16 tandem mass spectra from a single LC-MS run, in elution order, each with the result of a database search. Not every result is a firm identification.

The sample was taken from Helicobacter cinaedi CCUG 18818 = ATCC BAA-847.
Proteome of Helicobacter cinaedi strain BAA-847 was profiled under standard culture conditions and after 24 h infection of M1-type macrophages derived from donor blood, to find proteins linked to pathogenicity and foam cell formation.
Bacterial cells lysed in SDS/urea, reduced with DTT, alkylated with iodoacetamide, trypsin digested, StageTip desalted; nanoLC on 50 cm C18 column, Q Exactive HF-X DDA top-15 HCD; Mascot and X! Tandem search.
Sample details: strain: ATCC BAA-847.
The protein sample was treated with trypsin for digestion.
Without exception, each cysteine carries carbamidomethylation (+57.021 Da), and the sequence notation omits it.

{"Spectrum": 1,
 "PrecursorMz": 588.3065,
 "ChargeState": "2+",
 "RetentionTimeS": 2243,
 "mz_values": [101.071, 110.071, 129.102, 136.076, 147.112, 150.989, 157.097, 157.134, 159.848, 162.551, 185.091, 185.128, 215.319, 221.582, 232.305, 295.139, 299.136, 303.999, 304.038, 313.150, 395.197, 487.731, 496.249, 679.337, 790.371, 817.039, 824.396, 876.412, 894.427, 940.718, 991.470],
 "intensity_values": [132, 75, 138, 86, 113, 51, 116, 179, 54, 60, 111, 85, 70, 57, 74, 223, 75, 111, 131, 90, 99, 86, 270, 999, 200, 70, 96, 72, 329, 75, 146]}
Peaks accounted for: y1 +K (147.112), y6 (679.337), y8 +SQ (894.427), y9 +P (991.470), b2 +LA (185.128), y1-H2O (129.102), y7-NH3 (790.371), y7-H2O++ (395.197), y8-H2O (876.412), y9-NH3++ (487.731), a2 (157.134), int. PS-CO (157.097), int. PS (185.091), int. PSQ-H2O (295.139), int. PSN (299.136), int. PSQ (313.150), imm. Q (101.071), imm. Y (136.076)
Peptide call: LAPSQPSNYAK (prob. 0.90)
Chemical formula: C52H82N14O17 | From protein: Molybdate ABC transporter, periplasmic molybdate-binding protein (modA, A0AAI8MMB2) | Residues: 92-102

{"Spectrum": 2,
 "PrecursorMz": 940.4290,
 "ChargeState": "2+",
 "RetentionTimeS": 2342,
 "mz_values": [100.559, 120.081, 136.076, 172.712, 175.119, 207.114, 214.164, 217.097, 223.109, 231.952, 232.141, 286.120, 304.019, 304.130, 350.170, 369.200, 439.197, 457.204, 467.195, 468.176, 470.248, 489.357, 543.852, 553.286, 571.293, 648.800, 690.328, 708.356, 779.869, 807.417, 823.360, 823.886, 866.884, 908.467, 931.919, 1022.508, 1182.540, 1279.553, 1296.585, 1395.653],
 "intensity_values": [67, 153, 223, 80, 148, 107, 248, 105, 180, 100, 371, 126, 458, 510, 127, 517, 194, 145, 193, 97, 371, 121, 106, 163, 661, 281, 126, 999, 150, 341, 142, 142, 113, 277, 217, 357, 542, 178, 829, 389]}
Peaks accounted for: y1 +R (175.119), y2 +G (232.141), y3 +H (369.200), y4 +T (470.248), y5 +T (571.293), y6 +H (708.356), y7 +V (807.417), y8 +T (908.467), y9 +N (1022.508), y10 +C (1182.540), y11 +N (1296.585), y11++ (648.800), y12 +V (1395.653), y13++ +Y (779.869), y15++ +SS (866.884), y5-H2O (553.286), y11-NH3 (1279.553), b2-H2O (217.097), b3-H2O (304.130), b4-H2O (467.195), a2 (207.114), parent-NH3++ (931.919), int. SYV (350.170), imm. F (120.081), imm. Y (136.076)
Peptide call: FSSYVNCNTVHTTHGR (prob. 0.99)
Chemical formula: C79H118N26O26S | From protein: 2-oxoglutarate-acceptor oxidoreductase subunit OorB (oorB, A0ABN0B8A6) | Residues: 57-72

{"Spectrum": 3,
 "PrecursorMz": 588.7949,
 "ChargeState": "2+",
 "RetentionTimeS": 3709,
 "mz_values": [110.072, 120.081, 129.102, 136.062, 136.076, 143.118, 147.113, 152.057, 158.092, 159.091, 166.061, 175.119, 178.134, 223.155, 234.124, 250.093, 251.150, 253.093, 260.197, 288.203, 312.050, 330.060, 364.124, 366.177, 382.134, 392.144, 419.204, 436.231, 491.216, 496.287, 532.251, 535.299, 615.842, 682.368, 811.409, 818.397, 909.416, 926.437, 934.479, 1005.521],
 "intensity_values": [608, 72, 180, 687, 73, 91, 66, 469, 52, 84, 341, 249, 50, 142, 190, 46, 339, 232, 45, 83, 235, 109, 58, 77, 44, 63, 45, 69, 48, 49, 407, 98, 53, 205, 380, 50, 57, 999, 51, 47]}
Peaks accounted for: y1 +R (175.119), y3 +FN (436.231), y4 +V (535.299), y5 +F (682.368), y6 +E (811.409), y7 +D (926.437), y8++ +H (532.251), b2 +IH (251.150), b3 +D (366.177), y1-NH3 (158.092), y3-NH3 (419.204), y7-NH3 (909.416), a2 (223.155), int. HD (253.093), int. HDE-H2O (364.124), int. HDE (382.134), int. DEF (392.144), int. DEFV (491.216), imm. H (110.072), imm. F (120.081)
Peptide call: IHDEFVFNR (prob. 0.99)
Chemical formula: C54H77N15O15 | From protein: Flagellar hook-associated protein 1 (flgK, A0AAI8MKI0) | Residues: 69-77

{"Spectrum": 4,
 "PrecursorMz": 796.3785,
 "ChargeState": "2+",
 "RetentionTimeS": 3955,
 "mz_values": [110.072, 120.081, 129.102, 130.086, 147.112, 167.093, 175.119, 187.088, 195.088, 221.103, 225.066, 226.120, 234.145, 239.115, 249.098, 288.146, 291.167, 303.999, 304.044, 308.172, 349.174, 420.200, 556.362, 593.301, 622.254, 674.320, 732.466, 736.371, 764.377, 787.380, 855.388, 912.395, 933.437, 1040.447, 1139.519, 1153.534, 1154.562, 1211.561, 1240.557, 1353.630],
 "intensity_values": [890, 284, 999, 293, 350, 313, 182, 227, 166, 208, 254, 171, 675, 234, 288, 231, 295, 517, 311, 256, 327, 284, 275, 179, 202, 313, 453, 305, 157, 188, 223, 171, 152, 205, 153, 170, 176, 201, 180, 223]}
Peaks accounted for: y1 +K (147.112), y2 +S (234.145), y3 +D (349.174), y5 +ML (593.301), y10 (1139.519), y11 +T (1240.557), y12 +I (1353.630), b2 +HT (239.115), y1-H2O (129.102), y1-NH3 (130.086), b2-H2O (221.103), parent-H2O++ (787.380), imm. H (110.072)
Peptide call: HTITAESMQMLDSK (prob. 0.99)
Chemical formula: C65H110N18O24S2 | From protein: Single-stranded DNA-binding protein (ssb, A0AAI8ML66) | Residues: 95-108

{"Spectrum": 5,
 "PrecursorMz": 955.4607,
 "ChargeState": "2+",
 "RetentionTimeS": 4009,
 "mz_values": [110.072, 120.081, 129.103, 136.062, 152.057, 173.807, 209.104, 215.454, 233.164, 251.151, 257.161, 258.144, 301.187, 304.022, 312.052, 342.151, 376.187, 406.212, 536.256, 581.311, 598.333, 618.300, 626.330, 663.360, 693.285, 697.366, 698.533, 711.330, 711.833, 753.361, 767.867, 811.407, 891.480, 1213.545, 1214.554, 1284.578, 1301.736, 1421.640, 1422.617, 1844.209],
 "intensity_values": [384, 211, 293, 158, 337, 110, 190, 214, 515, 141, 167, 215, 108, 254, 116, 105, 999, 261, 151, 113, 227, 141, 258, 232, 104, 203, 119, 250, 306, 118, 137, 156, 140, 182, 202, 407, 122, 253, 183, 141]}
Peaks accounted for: y3 +MQK (406.212), y5 +KE (663.360), y10 (1213.545), y11 +A (1284.578), y12 +H (1421.640), y12++ (711.330), y13++ +I (767.867), b3 +FID (376.187), b5 +IH (626.330), b6 +A (697.366), b7 +N (811.407), y1-H2O (129.103), y2-H2O (257.161), y2-NH3 (258.144), a2 (233.164), a5 (598.333), int. HA (209.104), int. IH (251.151), imm. H (110.072), imm. F (120.081), y12++ M+1 (711.833), y10 M+1 (1214.554)
Peptide call: FIDIHANSFSDKEMQK (prob. 0.90)
Chemical formula: C84H128N22O27S | From protein: Fibronectin type III domain protein (HCBAA847_1907, A0AAI8MNT0) | Residues: 374-389

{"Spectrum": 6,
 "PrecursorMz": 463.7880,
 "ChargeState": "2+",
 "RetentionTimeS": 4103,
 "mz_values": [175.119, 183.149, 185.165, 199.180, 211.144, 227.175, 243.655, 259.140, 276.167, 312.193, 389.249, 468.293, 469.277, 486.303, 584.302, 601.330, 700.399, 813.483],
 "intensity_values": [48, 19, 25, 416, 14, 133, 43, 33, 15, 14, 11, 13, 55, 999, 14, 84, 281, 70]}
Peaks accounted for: y1 +R (175.119), y2 +T (276.167), y3 +I (389.249), y4 +P (486.303), y4++ (243.655), y5 +D (601.330), y6 +V (700.399), y7 +I (813.483), b2 +II (227.175), y2-NH3 (259.140), y4-H2O (468.293), y4-NH3 (469.277), y5-NH3 (584.302), a2 (199.180), int. PI-CO (183.149), int. PI (211.144), int. PIT (312.193)
Peptide call: IIVDPITR (prob. 0.99)
Chemical formula: C42H75N11O12 | From protein: Membrane-bound hydrogenase 1 large subunit (hyaB, A0AAI8QGT9) | Residues: 5-12

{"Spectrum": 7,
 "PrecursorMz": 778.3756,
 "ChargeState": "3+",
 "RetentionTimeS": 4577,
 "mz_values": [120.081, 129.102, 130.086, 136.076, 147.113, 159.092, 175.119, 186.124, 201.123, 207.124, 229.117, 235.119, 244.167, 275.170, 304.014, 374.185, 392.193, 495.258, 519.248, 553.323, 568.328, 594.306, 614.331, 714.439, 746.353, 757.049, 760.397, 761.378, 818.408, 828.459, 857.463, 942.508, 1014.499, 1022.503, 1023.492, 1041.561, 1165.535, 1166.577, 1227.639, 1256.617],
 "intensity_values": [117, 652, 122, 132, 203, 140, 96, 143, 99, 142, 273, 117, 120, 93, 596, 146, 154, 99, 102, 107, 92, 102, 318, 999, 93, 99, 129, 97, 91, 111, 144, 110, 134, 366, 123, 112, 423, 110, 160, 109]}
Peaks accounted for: y1 +K (147.113), y3 +GA (275.170), y5 +GY (495.258), y10 (1022.503), y12 +PH (1256.617), y1-H2O (129.102), y1-NH3 (130.086), y2-NH3 (201.123), parent-CH4SO+++ (757.049), imm. Y (136.076)
Peptide call: KLCDSGVIGM(ox)PHPDAMIGYGAK (prob. 0.60)

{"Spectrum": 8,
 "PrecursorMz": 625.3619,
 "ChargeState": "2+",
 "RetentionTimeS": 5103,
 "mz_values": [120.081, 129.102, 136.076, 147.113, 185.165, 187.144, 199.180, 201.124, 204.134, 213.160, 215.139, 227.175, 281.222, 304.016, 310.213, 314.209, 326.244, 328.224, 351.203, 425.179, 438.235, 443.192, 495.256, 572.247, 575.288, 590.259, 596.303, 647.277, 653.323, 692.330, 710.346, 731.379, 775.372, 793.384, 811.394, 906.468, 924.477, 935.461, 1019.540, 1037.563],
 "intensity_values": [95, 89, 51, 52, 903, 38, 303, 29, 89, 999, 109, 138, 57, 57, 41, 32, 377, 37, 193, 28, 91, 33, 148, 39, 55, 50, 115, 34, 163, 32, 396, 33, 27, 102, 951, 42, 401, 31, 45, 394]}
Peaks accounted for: y1 +K (147.113), y2 +G (204.134), y3 +F (351.203), y4 +S (438.235), y5 +G (495.256), y6 +T (596.303), y7 +G (653.323), y8 +G (710.346), y9 +T (811.394), y10 +I (924.477), y11 +L (1037.563), b2 +VI (213.160), b3 +L (326.244), y1-H2O (129.102), y8-H2O (692.330), y9-H2O (793.384), y10-H2O (906.468), a2 (185.165), int. IT-CO (187.144), int. IL-CO (199.180), int. IT (215.139), int. IL (227.175), int. LIT-H2O (310.213), int. LIT (328.224), imm. F (120.081)
Peptide call: VILITGGTGSFGK (prob. 0.99)
Chemical formula: C57H96N14O17 | From protein: UDP-N-acetylglucosamine 4,6-dehydratase (flmA, A0AAI8QHV7) | Residues: 6-18

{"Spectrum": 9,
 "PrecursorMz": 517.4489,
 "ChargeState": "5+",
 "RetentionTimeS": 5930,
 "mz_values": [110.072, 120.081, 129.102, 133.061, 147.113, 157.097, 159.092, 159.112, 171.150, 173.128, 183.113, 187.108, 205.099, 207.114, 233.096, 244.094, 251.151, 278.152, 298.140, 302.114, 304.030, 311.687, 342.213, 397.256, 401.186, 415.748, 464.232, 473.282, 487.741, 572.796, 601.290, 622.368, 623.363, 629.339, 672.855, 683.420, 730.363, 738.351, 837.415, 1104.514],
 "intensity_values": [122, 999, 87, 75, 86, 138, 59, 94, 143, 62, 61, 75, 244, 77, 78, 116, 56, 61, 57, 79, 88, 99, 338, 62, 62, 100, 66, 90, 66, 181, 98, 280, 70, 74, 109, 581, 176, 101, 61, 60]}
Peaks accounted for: y1 +K (147.113), y2 +M (278.152), y3 +W (464.232), y4 +H (601.290), y5 +H (738.351), y6 +V (837.415), y7++ +H (487.741), y9++ +GL (572.796), y10++ +I (629.339), y11++ +S (672.855), y12++ +D (730.363), b2 +TM (233.096), y1-H2O (129.102), b3-H2O (302.114), b4-H2O (401.186), a2 (205.099), int. SV-CO (159.112), int. SV (187.108), int. DQ (244.094), int. LH (251.151), imm. H (110.072), imm. F (120.081), imm. W (159.092)
Peptide call: TMSVESFDQVDSIGLHVHHWMK (prob. 0.99)
Chemical formula: C114H171N31O34S2

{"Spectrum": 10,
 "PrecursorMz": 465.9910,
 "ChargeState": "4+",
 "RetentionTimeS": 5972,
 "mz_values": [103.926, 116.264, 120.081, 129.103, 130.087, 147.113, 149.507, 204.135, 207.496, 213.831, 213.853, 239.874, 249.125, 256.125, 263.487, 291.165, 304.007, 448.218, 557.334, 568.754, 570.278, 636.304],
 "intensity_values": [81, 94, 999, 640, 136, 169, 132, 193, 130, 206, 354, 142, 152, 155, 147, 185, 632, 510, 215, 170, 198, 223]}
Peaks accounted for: y1 +K (147.113), y2 +G (204.135), y3 +S (291.165), y6 +DVM (636.304), b5 (557.334), y1-H2O (129.103), y1-NH3 (130.087), y10-H2O++ (570.278), imm. F (120.081)
Peptide call: KIDSLFETYKDVMSGK (prob. 0.90)
Chemical formula: C83H133N19O27S | From protein: Periplasmic protein (HCBAA847_2262, A0AAI8QHX2) | Residues: 132-147

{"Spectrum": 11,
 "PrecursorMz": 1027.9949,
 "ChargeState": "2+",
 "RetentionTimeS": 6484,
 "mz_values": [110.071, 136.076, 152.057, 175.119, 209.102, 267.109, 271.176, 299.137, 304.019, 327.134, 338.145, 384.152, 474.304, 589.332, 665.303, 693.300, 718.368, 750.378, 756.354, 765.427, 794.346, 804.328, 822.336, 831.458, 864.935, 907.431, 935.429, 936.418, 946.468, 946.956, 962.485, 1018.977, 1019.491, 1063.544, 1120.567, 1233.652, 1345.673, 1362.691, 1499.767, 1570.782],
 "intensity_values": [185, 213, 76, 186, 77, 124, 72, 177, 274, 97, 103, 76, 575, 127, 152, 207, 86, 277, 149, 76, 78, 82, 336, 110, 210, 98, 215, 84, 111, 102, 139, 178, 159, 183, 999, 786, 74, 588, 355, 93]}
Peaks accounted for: y1 +R (175.119), y4 +SVI (474.304), y5 +D (589.332), y6 +E (718.368), y7 +L (831.458), y8 +M (962.485), y9 +T (1063.544), y10 +G (1120.567), y11 +I (1233.652), y12 +E (1362.691), y13 +H (1499.767), y13++ (750.378), y14 +A (1570.782), y16++ +GT (864.935), y17++ +Y (946.468), b2 +YY (327.134), b3 +G (384.152), b6 +TAH (693.300), b7 +E (822.336), b8 +I (935.429), y2-NH3 (271.176), y12-NH3 (1345.673), b7-H2O (804.328), a2 (299.137), a6 (665.303), a7 (794.346), a8 (907.431), parent-H2O++ (1018.977), parent-NH3++ (1019.491), int. AH (209.102), int. HE (267.109), int. AHE (338.145), imm. H (110.071), imm. Y (136.076)
Peptide call: YYGTAHEIGTMLEDSVIR (prob. 0.99)
Chemical formula: C90H139N23O30S | From protein: Ribosomal RNA small subunit methyltransferase I (rsmI, A0AAI8QG21) | Residues: 213-230

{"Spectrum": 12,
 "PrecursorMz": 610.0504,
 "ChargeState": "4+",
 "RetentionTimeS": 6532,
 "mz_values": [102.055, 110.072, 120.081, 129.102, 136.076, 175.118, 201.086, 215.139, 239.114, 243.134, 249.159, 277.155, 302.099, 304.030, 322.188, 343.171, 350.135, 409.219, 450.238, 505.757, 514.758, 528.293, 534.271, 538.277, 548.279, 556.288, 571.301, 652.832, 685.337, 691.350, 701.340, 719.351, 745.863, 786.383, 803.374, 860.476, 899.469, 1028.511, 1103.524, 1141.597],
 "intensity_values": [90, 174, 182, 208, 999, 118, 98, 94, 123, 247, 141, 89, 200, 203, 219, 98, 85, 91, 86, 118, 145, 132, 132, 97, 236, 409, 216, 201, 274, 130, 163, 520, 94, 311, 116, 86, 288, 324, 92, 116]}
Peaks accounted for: y1 +R (175.118), y5 (548.279), y6 +H (685.337), y6++ (343.171), y7 +T (786.383), y8 +L (899.469), y8++ (450.238), y9 +E (1028.511), y9++ (514.758), y10 +L (1141.597), y10++ (571.301), y11++ +Y (652.832), y13++ +GE (745.863), y14++ +D (803.374), b2 +HT (239.114), b4 +IG (409.219), b5 +F (556.288), b6 +Y (719.351), y9-H2O++ (505.757), b5-H2O (538.277), b6-H2O (701.340), a5 (528.293), a6 (691.350), int. TI (215.139), int. LE (243.134), int. YL-CO (249.159), int. YL (277.155), int. DGE (302.099), int. GEY (350.135), imm. E (102.055), imm. H (110.072), imm. F (120.081), imm. Y (136.076)
Peptide call: HTIGFYLDGEYLELTHNATSR (prob. 0.99)
Chemical formula: C109H161N29O35 | From protein: 4-hydroxy-tetrahydrodipicolinate reductase (dapB, A0AAI8MNQ4) | Residues: 205-225

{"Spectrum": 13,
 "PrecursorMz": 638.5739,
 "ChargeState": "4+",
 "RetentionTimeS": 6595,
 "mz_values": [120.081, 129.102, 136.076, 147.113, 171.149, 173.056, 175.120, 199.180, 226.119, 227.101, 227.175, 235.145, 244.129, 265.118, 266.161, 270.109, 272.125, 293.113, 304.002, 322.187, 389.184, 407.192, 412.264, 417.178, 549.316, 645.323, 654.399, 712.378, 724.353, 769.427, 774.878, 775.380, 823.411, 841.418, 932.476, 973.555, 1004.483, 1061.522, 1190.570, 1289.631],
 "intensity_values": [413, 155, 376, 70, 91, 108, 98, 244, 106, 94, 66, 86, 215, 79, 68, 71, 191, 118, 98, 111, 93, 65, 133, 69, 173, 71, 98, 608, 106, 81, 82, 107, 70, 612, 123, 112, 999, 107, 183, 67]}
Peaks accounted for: y1 +K (147.113), y3 +HK (412.264), y5 +LE (654.399), y6 +D (769.427), y7 +Y (932.476), y8 +E (1061.522), y9 +E (1190.570), y10 +V (1289.631), y10++ (645.323), y12++ +GT (724.353), y13++ +T (774.878), b2 +II (227.175), y1-H2O (129.102), a2 (199.180), int. DGP (270.109), int. FTGT (407.192), int. DGPF (417.178), imm. F (120.081), imm. Y (136.076), y13++ M+1 (775.380)
Peptide call: IIDGPFVNFTGTVEEYDLEHKK (prob. 0.99)
Chemical formula: C117H175N27O37 | From protein: Transcription termination/antitermination protein NusG (nusG, A0AAI8QHF4) | Residues: 125-146

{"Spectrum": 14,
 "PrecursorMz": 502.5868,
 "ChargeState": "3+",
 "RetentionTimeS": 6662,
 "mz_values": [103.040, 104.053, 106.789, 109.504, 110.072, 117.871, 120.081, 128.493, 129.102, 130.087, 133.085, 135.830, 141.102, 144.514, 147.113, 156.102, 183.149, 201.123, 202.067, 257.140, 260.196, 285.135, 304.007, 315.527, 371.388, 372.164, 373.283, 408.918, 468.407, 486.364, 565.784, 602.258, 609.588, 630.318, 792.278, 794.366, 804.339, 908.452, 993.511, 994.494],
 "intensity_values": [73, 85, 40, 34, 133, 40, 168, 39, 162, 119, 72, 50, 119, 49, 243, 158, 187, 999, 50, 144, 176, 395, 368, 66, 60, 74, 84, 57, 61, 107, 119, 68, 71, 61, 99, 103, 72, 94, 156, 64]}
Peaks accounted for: y1 +K (147.113), y2 +L (260.196), y3 +I (373.283), y4 +L (486.364), y8 (993.511), y9++ +H (565.784), y1-H2O (129.102), y1-NH3 (130.087), y10-H2O++ (630.318), a2 (201.123), int. FH-CO (257.140), int. FH (285.135), int. FHS (372.164), imm. M (104.053), imm. H (110.072), imm. F (120.081)
Peptide call: DIFHSCEMLILK (prob. 0.99)
Chemical formula: C67H108N16O19S2 | From protein: PhoU family protein (phoU, A0AAI8ML53) | Residues: 55-66

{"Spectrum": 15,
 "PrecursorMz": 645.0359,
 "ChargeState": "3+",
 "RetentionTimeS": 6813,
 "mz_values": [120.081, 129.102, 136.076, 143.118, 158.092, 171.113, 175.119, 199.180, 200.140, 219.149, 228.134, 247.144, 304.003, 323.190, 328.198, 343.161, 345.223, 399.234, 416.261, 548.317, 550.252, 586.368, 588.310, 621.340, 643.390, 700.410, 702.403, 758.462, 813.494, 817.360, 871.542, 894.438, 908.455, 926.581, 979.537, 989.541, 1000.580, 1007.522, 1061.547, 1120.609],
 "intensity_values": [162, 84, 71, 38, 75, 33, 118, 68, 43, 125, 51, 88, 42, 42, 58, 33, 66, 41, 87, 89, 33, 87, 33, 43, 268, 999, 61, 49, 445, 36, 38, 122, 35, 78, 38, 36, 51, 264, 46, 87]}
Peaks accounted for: y1 +R (175.119), y3 +GL (345.223), y4 +A (416.261), y6 +GL (586.368), y7 +G (643.390), y8 +G (700.410), y9 +I (813.494), y10 +I (926.581), b5 (621.340), b8 +SDA (894.438), b9 +L (1007.522), b10 +I (1120.609), y1-NH3 (158.092), y3-NH3 (328.198), y4-NH3 (399.234), int. IG-CO (143.118), int. IG (171.113), int. IGG (228.134), imm. Y (136.076)
Peptide call: MKVVYSDALIIGGGLAGLR (prob. 0.99)
Chemical formula: C87H149N23O24S | From protein: Fumarate reductase flavoprotein subunit (frdA, A0AAI8MPC7) | Residues: 1-19

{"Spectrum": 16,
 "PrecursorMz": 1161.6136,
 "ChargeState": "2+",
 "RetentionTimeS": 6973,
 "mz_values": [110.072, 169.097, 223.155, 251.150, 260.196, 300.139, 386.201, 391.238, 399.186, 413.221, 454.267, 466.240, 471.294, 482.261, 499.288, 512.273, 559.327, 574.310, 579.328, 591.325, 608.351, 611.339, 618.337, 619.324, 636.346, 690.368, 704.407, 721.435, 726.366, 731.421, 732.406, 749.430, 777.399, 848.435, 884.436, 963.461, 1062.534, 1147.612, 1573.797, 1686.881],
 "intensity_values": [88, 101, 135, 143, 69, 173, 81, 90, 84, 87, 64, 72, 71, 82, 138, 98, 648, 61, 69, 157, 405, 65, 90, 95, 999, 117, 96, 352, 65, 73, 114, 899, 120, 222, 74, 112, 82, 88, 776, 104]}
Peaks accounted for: y2 +LK (260.196), y3 +M (391.238), y5 +PA (559.327), y6 +M (690.368), y7 +S (777.399), y8 +A (848.435), y9 +D (963.461), y10 +V (1062.534), y15 (1573.797), y16 +I (1686.881), b4 (386.201), b5 +L (499.288), b6 +H (636.346), b7 +I (749.430), b11 (1147.612), b11++ (574.310), b5-NH3 (482.261), b6-H2O (618.337), b6-NH3 (619.324), b7-H2O (731.421), b7-NH3 (732.406), a5 (471.294), a6 (608.351), a7 (721.435), int. PA (169.097), int. LH-CO (223.155), int. LH (251.150), int. MPA (300.139), int. PSDV (399.186), int. PAML (413.221), int. TNLH (466.240), int. PSDVI (512.273), int. PSDVIV (611.339), imm. H (110.072)
Peptide call: GITNLHIPSDVIVDASMPAMLK (prob. 0.99)
Chemical formula: C102H172N26O31S2